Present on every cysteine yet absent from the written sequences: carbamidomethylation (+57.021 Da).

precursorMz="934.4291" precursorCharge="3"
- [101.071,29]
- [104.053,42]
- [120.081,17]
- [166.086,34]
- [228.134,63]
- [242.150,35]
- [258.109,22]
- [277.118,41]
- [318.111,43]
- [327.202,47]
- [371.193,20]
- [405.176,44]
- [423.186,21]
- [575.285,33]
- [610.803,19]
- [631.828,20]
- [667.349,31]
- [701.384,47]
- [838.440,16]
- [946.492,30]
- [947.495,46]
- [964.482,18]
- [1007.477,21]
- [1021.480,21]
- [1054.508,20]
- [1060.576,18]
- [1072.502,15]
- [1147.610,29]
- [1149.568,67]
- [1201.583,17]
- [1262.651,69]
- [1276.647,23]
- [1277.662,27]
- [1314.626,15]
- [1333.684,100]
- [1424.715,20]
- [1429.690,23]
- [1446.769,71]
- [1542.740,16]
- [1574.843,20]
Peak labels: 101.071 is imm Q, 104.053 is imm M, 120.081 is imm F, 318.111 is b3, 701.384 is y6, 838.440 is y7, 1021.480 is y17^2+, 1054.508 is y9, 1201.583 is y10
Sequence: ADMVNQTSTFLDNYFSEHPNETLK
Confidence: highly likely
Alternative assignments: none
Mods: none | Molecular formula: C122H181N31O43S | Precursor error: +0.2 ppm | Backbone bonds with an ion: 6 of 23 | Residues whose order the peaks leave open: A1-M3, V4-T7, S8-Y14, S16-E17, P19-K24

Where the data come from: Digestion enzyme: trypsin. Fragmentation method: HCD.